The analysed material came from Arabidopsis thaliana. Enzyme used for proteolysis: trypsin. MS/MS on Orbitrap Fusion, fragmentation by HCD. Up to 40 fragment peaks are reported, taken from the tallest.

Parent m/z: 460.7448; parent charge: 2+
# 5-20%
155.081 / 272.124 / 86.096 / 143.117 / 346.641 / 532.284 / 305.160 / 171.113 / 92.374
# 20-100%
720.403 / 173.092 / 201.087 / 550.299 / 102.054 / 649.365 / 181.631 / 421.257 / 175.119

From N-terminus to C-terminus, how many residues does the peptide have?
The peptide has 8 residues.

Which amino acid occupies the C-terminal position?
Arginine, R.

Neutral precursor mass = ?
A neutral mass of 919.475 Da follows from (m/z − 1.00728) × 2.

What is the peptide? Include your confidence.
  AEAVEVFR, 0.99

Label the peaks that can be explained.
- 720.403: y6+
- 173.092: a2+
- 201.087: b2+
- 550.299: y4+
- 102.054: E immonium
- 649.365: y5+
- 421.257: y3+
- 175.119: y1+
- 272.124: b3+
- 143.117: AV-CO internal
- 532.284: y4-H2O+
- 305.160: y2-NH3+
- 171.113: AV internal